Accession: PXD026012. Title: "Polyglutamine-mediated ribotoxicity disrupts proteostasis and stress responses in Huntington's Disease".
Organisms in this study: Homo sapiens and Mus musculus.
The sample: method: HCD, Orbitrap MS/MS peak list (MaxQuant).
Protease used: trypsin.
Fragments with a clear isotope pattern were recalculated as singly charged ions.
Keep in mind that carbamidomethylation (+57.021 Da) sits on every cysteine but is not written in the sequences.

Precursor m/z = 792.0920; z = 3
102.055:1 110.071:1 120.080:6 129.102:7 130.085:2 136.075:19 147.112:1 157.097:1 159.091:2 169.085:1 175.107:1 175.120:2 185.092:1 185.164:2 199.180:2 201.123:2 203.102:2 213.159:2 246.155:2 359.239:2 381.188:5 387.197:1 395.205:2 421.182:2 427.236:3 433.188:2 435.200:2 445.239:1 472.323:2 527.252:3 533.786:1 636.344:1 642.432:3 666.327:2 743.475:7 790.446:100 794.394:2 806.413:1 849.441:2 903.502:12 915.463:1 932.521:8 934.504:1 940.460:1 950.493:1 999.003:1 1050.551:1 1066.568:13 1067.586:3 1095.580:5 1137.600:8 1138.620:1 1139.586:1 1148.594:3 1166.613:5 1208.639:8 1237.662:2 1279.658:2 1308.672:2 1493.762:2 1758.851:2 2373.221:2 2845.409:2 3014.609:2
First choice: YGVKVGLTNYAAAYCTGLLLAR (99%)
Modifications: only the fixed ones
Monoisotopic mass: 2373.2515 Da
Cleavages seen: 12 of 21
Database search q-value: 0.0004
Neutral mass: 2373.254 Da
Annotated peaks: 175.120 y1; 246.155 y2; 359.239 y3; 472.323 y4; 642.432 y6; 743.475 y7; 903.502 y8; 1066.568 y9; 533.786 y9++; 1137.600 y10; 1208.639 y11; 1279.658 y12; 932.521 b9; 1095.580 b10; 1166.613 b11; 1237.662 b12; 1308.672 b13; 1148.594 b11-H2O; 1067.586 a10; 1138.620 a11; 136.075 imm(Y)